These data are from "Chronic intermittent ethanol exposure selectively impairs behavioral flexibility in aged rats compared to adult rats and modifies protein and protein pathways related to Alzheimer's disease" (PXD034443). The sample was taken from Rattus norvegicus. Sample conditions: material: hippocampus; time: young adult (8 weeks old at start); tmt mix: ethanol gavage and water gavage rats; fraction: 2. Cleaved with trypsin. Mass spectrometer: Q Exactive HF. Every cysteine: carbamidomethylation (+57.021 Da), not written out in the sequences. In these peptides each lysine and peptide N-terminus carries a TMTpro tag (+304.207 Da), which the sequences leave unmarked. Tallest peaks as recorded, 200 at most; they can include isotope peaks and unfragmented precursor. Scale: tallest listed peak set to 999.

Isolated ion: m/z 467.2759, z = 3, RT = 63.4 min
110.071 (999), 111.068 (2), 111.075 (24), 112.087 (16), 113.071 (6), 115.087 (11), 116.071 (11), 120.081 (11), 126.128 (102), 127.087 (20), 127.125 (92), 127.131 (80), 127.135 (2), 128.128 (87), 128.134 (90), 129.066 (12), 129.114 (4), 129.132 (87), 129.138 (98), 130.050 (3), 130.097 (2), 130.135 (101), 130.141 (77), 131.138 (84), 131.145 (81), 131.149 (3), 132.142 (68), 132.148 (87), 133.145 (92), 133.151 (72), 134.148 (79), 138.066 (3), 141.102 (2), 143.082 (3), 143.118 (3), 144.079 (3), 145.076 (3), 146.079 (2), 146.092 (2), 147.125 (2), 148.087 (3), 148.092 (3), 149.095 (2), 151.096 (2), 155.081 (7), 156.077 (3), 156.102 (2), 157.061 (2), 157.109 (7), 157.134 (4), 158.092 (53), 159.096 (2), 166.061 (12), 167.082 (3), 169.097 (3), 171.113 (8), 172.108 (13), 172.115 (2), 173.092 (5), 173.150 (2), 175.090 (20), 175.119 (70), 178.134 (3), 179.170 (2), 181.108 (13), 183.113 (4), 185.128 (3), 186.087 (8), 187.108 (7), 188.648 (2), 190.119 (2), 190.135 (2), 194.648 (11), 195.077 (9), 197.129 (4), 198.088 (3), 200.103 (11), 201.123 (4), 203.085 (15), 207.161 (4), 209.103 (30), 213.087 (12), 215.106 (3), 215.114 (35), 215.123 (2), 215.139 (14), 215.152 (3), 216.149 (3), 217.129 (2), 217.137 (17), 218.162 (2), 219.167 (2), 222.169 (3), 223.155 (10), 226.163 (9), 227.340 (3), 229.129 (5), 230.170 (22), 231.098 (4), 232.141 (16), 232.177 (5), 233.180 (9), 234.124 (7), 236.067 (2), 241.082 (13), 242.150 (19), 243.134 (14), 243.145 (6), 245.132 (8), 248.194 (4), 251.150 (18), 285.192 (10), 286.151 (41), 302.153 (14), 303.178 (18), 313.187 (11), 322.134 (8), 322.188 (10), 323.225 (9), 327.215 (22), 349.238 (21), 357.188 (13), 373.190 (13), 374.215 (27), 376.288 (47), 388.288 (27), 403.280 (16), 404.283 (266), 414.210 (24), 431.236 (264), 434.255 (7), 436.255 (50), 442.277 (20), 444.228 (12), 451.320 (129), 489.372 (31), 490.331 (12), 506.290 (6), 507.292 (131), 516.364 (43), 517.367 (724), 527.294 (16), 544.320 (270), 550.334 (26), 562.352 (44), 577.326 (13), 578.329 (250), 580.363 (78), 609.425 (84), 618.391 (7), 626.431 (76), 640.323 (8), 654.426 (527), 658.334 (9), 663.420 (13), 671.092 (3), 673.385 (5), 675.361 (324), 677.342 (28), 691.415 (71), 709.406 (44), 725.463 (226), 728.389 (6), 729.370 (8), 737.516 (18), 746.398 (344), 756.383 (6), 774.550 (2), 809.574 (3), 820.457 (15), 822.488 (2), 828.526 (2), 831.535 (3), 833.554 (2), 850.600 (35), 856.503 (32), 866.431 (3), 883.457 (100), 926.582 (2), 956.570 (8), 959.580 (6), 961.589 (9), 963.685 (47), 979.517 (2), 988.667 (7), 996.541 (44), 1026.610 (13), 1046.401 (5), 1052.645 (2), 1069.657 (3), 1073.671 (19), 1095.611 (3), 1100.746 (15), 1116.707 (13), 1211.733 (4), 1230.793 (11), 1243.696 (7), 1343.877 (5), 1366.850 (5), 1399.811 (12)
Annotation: y(1) at 175.119, y(2) at 232.141, y(3) at 303.178, y(4) at 374.215, y(5) at 431.236, y(6) at 544.320, y(7) at 675.361, y(8) at 746.398, y(9) at 883.457, y(10) at 996.541, b(1) at 404.283, b(2) at 517.367, b(3) at 654.426, b(4) at 725.463, b(5) at 856.503, b(7) at 1026.610, y(1)-H2O at 157.109, y(1)-NH3 at 158.092, y(2)-NH3 at 215.114, y(3)-NH3 at 286.151, y(4)-NH3 at 357.188, y(5)-NH3 at 414.210, y(6)-NH3 at 527.294, y(7)-NH3 at 658.334, y(8)-NH3 at 729.370, y(9)-NH3 at 866.431, y(10)-NH3 at 979.517, a(1) at 376.288, a(2) at 489.372, a(3) at 626.431, precursor at 1399.811, internal-AA-CO at 115.087, internal-GA at 129.066, internal-AA at 143.082, internal-LG-CO at 143.118, internal-LG at 171.113, internal-AM-CO at 175.090, internal-HA-CO at 181.108, internal-GAA at 200.103, internal-AM at 203.085, internal-HA at 209.103, internal-ML-CO at 217.137, internal-LH-CO at 223.155, internal-LGA at 242.150, internal-ML at 245.132, internal-LH at 251.150, internal-MLG at 302.153, internal-LGAA at 313.187, internal-LHA at 322.188, internal-AMLG at 373.190, immonium H at 110.071, immonium R-NH3 at 112.087, immonium R at 129.114, reporter at 126.128, reporter at 127.125, reporter at 127.131, reporter at 127.135, reporter at 128.128, reporter at 128.134, reporter at 129.132, reporter at 129.138, reporter at 130.135, reporter at 130.141, reporter at 131.138, reporter at 131.145, reporter at 131.149, reporter at 132.142, reporter at 132.148, reporter at 133.145, reporter at 133.151, reporter at 134.148, immonium H+i at 111.075, y(1)-NH3+i at 159.096, internal-LG+i at 172.115
Proposed peptide: VLHAMLGAAGR
ID confidence: confident, 99%
Runners-up: -
PTMs: only the fixed ones
Molecular formula: C55[13C]7H107N17[15N]2O15S
Calculated monoisotopic mass: 1398.8090 Da
Explained intensity: 78%
Species: Rattus norvegicus
Neutral mass: 1398.806 Da
Order taken from the database: none